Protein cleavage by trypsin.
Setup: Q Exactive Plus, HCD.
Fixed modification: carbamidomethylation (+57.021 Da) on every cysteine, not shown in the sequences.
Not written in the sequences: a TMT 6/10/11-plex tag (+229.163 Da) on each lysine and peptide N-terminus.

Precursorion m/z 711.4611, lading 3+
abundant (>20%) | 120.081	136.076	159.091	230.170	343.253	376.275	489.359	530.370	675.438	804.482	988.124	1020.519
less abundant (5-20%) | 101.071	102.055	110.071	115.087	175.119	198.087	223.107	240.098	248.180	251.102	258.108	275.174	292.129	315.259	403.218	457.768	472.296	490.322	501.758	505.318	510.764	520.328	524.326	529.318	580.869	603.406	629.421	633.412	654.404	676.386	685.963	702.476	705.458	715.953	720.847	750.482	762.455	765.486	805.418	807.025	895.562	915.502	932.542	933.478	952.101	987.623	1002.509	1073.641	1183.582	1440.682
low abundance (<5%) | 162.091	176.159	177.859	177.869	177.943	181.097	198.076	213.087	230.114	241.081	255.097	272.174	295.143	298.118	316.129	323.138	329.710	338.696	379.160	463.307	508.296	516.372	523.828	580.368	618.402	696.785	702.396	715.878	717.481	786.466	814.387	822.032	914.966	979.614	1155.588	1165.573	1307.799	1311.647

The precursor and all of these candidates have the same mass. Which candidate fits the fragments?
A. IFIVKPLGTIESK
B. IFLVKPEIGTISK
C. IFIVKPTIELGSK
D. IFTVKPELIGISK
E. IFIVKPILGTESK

The answer is C.

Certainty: 99%
Assigned peaks: y1 376.28, y2 463.31, y3 520.33, y4 633.41, y5 762.46, y8 1073.64, y9++ 715.95, y10++ 765.49, y11++ 822.03, y12++ 895.56, b1 343.25, b2 490.32, b3 603.41, b4 702.48, b5++ 530.37, b7++ 629.42, b8++ 685.96, b9++ 750.48, b10++ 807.03, a1 315.26, precursor-H2O+++ 705.46, int FIVK 717.48, Imm-E 102.06, Imm-F 120.08, whole tag 230.17